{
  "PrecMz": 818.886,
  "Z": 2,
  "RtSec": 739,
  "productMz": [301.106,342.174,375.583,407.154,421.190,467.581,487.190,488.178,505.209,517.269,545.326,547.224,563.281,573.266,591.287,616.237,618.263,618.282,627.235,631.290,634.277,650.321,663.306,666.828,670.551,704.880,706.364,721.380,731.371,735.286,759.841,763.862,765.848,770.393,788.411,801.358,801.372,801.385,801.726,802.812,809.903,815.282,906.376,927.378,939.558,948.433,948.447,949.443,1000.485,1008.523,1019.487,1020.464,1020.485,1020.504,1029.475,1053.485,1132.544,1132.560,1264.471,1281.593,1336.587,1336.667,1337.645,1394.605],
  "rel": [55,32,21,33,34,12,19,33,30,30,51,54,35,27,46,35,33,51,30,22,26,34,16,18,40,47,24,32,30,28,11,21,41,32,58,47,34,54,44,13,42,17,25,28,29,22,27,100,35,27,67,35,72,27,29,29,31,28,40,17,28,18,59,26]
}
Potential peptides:
1. (+57.02)-DQGFIAC(+57.02)GGEDGLLK (prob. 30%)
2. D(+57.02)QGFIAC(+57.02)GGEDGLLK (prob. 25%)
3. none of these (prob. 45%)
The fragments leave the site open.
Ions assigned, assuming the first:
545.326: y5
788.411: y8
948.447: y9
1019.487: y10
1132.560: y11
1336.667: y13
505.209: b4
618.282: b5
906.376: b8
1264.471: b12
770.393: y8-H2O
487.190: b4-H2O
488.178: b4-NH3
1020.485: y10 iso1

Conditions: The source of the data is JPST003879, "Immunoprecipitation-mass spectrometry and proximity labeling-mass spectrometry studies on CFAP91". The sample derives from Mus musculus. Proteins were subjected to digestion with trypsin.